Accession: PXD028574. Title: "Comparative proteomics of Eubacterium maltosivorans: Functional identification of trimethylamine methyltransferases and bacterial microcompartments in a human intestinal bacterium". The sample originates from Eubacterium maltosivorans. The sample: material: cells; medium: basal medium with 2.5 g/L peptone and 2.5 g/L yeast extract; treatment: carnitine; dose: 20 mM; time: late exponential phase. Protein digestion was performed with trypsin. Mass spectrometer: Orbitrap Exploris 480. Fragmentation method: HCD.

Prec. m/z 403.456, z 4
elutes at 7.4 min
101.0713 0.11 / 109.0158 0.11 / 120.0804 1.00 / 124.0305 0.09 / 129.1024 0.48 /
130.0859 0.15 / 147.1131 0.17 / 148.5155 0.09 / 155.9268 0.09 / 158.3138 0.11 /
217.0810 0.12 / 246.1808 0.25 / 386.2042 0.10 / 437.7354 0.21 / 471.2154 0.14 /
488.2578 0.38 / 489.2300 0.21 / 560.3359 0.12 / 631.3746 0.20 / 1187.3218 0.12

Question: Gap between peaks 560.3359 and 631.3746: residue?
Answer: With a residue mass of 71.0371, alanine (A) matches the gap of 71.0387.

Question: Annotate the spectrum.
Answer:
ion	m/z
y1	147.11
y2	246.18
y5	560.34
y6	631.37
y8++	437.74
y9++	488.26
b5	489.23
y1-H2O	129.10
y1-NH3	130.09
b5-H2O	471.22
DT internal	217.08
AKGE internal	386.20
immonium Q	101.07
immonium F	120.08

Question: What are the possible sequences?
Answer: SKDTGFTDQAKGEVK
Conf.: 0.99

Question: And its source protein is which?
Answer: CsbD family protein (CPZ25_002860, A0A4P9C4G3), residues 2 to 16.

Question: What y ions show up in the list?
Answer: y1, y2, y5, y6, y8 and y9.

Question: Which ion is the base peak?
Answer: m/z 120.0804 is immonium F: the immonium ion of phenylalanine.